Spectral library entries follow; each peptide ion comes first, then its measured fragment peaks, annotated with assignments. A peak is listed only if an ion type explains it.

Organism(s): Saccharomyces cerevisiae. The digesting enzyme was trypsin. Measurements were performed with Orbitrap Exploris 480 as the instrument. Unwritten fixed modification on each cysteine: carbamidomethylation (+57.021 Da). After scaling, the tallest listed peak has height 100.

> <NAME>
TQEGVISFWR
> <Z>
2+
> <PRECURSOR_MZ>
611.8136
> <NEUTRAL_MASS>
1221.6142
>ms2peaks
[101.071, 4] "imm(Q)"
[120.081, 5] "imm(F)"
[175.119, 10] "y1"
[202.119, 6] "a2"
[212.103, 7] "b2-H2O"
[213.087, 4] "b2-NH3"
[230.113, 36] "b2"
[258.109, 3] "QE internal"
[344.173, 5] "y2-NH3"
[359.157, 4] "b3"
[361.198, 3] "y2"
[416.179, 4] "b4"
[508.268, 5] "y3"
[552.284, 9] "y9-H2O++"
[578.277, 3] "y4-NH3"
[595.299, 26] "y4"
[708.382, 47] "y5"
[807.452, 9] "y6"
[864.472, 54] "y7"
[975.500, 8] "y8-H2O"
[993.515, 100] "y8"
[1104.553, 11] "y9-NH3"
$$$$
How sure: 99%

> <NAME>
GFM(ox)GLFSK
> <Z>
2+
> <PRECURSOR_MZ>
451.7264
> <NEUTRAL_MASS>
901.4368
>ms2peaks
[120.081, 85] "imm(F)"
[129.102, 23] "y1-H2O"
[130.086, 12] "y1-NH3"
[147.113, 18] "y1"
[177.102, 100] "a2"
[205.066, 8] "M(ox)G internal"
[205.096, 19] "b2"
[216.135, 5] "y2-H2O"
[234.145, 27] "y2"
[235.108, 4] "FS internal"
[288.135, 4] "b3-CH4SO"
[318.148, 17] "M(ox)GL internal"
[352.137, 3] "b3"
[381.213, 24] "y3"
[391.215, 3] "y7-CH4SO++"
[419.727, 9] "parent-CH4SO++"
[423.217, 4] "y7++"
[494.304, 5] "y4"
[551.318, 42] "y5"
[634.356, 40] "y6-CH4SO"
[698.352, 34] "y6"
$$$$
How sure: 99%

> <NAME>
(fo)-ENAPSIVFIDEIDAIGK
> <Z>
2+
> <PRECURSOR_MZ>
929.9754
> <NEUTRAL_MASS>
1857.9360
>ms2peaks
[158.046, 10] "b1"
[167.082, 14] "PS-H2O internal"
[185.092, 22] "PS internal"
[204.135, 34] "y2"
[254.078, 18] "b2-H2O"
[272.088, 100] "b2"
[280.165, 25] "PSI-H2O internal"
[298.176, 21] "PSI internal"
[315.131, 10] "a3"
[317.218, 11] "y3"
[343.124, 62] "b3"
[388.255, 10] "y4"
[397.245, 19] "PSIV internal"
[503.282, 14] "y5"
[509.198, 10] "b5-H2O"
[622.283, 22] "b6-H2O"
[860.434, 22] "y8"
[973.517, 11] "y9"
[1120.586, 36] "y10"
[1121.590, 43] "y10 13C"
[1219.656, 26] "y11"
[1220.664, 37] "y11 13C"
$$$$
How sure: 90%

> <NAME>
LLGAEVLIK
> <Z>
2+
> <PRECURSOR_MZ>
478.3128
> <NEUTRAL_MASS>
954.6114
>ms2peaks
[101.071, 11] "GA-CO internal"
[129.066, 7] "GA internal"
[129.102, 14] "y1-H2O"
[130.087, 7] "y1-NH3"
[147.113, 17] "y1"
[185.166, 4] "VL-CO internal"
[199.180, 90] "a2"
[213.160, 4] "VL internal"
[227.175, 17] "b2"
[242.150, 4] "LGA internal"
[258.109, 16] "GAE internal"
[260.197, 11] "y2"
[357.177, 32] "GAEV internal"
[371.192, 8] "LGAE internal"
[373.281, 13] "y3"
[472.349, 9] "y4"
[484.277, 4] "b5"
[583.344, 13] "b6"
[601.393, 5] "y5"
[672.432, 7] "y6"
[729.450, 100] "y7"
[842.536, 25] "y8"
$$$$
How sure: 99%